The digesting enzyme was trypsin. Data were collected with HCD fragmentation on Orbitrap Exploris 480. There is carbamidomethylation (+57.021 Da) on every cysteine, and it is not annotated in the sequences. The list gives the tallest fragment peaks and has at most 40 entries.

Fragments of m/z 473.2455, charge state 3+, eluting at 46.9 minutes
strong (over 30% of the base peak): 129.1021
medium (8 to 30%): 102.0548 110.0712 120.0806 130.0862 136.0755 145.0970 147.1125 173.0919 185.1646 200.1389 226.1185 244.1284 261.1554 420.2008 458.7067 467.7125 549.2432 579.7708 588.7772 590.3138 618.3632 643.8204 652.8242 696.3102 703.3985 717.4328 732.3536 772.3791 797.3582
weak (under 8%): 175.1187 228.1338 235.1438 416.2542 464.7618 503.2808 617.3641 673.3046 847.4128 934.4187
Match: IKELHTFEGMGR (99%)
Modifications: none
Precursor mass error: -2.6 ppm
Cleavages seen: 8 of 11
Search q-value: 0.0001
Neutral mass: 1416.715 Da
Matched peaks: y1 = 175.1187, y4 = 420.2008, y5 = 549.2432, y6 = 696.3102, y7 = 797.3582, y8 = 934.4187, y8^2 = 467.7125, y10^2 = 588.7772, y11^2 = 652.8242, y8-H2O^2 = 458.7067, y10-H2O^2 = 579.7708, y11-H2O^2 = 643.8204, E immonium = 102.0548, H immonium = 110.0712, F immonium = 120.0806